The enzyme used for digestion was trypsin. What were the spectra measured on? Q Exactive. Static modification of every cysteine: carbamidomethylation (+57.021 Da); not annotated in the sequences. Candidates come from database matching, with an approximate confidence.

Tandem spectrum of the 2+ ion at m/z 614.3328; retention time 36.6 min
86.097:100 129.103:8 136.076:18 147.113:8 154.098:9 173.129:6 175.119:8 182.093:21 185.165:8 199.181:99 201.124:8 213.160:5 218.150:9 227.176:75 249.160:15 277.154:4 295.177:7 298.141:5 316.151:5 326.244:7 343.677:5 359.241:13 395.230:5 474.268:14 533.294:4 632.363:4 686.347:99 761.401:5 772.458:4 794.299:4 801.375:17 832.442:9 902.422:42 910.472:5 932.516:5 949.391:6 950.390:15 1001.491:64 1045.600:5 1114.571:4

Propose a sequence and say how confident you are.
- IIVTDPDDALR: 0.99

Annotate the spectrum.
175.119: y1; 359.241: y3; 474.268: y4; 686.347: y6; 343.677: y6^2; 801.375: y7; 902.422: y8; 1001.491: y9; 1114.571: y10; 227.176: b2; 326.244: b3; 199.181: a2; 173.129: int VT-CO; 185.165: int IV-CO; 201.124: int VT; 213.160: int IV; 298.141: int VTD-H2O; 316.151: int VTD; 86.097: immonium L/I